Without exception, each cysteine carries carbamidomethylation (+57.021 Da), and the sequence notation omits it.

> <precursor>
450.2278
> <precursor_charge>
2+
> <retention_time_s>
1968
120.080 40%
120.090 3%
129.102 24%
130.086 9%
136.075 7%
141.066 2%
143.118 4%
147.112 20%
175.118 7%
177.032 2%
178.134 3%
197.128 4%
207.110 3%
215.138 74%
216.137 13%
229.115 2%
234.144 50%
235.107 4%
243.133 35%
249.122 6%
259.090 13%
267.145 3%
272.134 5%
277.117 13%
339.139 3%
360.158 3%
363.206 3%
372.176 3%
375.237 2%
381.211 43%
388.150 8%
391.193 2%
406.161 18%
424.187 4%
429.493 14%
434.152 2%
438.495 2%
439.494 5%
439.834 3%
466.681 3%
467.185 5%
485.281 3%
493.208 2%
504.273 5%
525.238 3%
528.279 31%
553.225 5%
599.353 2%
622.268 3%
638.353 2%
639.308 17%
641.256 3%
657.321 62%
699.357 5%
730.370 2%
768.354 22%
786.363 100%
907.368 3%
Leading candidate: IEEFFSK (firm)
Modified residues: none; Formula: C43H62N8O13; Calculated monoisotopic mass: 898.4436 Da; Backbone bonds with an ion: 6 of 6; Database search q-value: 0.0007; Species: Caenorhabditis elegans; Residues whose order the peaks leave open: none
Ions assigned: 147.11 = y1, 234.14 = y2, 381.21 = y3, 528.28 = y4, 657.32 = y5, 786.36 = y6, 243.13 = b2, 372.18 = b3, 129.10 = y1-H2O, 130.09 = y1-NH3, 639.31 = y5-H2O, 768.35 = y6-H2O, 215.14 = a2, 207.11 = internal FS-CO, 235.11 = internal FS, 249.12 = internal EF-CO, 259.09 = internal EE, 277.12 = internal EF, 388.15 = internal EEF-H2O, 406.16 = internal EEF, 424.19 = internal EFF, 553.23 = internal EEFF, 120.08 = immonium F

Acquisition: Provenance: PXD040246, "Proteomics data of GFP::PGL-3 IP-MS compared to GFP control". Sample species: Caenorhabditis elegans. The enzyme used for digestion was trypsin. The spectra come from Orbitrap Exploris 480, and fragmentation was by HCD.